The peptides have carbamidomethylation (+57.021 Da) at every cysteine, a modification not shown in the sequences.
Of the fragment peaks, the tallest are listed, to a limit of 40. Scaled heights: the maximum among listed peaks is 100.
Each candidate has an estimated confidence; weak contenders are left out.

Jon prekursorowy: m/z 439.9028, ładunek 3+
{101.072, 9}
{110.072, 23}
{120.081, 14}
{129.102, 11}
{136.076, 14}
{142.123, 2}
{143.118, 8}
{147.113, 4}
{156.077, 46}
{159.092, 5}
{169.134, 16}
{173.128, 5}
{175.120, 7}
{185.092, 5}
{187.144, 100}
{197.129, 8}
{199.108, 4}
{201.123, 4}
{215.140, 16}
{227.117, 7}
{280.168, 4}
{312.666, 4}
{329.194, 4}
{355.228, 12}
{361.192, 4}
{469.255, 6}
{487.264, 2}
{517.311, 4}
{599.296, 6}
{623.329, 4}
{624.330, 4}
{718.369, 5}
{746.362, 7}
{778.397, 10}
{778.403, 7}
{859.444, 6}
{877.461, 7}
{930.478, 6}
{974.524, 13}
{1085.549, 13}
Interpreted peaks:
mz,ion
110.072,imm(H)
120.081,imm(F)
156.077,y1
187.144,a2
197.129,b2-H2O
215.140,b2
227.117,y2
312.666,y5²⁺
361.192,y6²⁺
469.255,y4-H2O
487.264,y4
624.330,y5
778.397,y7
877.461,y8
974.524,y9
1085.549,y10-H2O
Proposed peptide: TIEPVGPHFLAH (secure, 99%)
Mods: none | Monoisotopic mass: 1316.6877 Da | Share of listed intensity explained: 63% | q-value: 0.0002 | Peptide ends: one end was not made by the enzyme

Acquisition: Source species: Verticillium dahliae JR2. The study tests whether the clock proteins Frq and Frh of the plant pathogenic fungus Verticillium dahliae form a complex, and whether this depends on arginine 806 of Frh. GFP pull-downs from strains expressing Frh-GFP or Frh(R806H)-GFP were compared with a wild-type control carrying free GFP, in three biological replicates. Sample details: strain: JR2; material: mycelium; medium: simulated xylem medium; time: 2 days; extract: GFP pull-down eluate. Proteins were digested with trypsin. Instrument of acquisition: Q Exactive HF. The peak lists were processed by MaxQuant, which moves fragments of known charge to their 1+ m/z.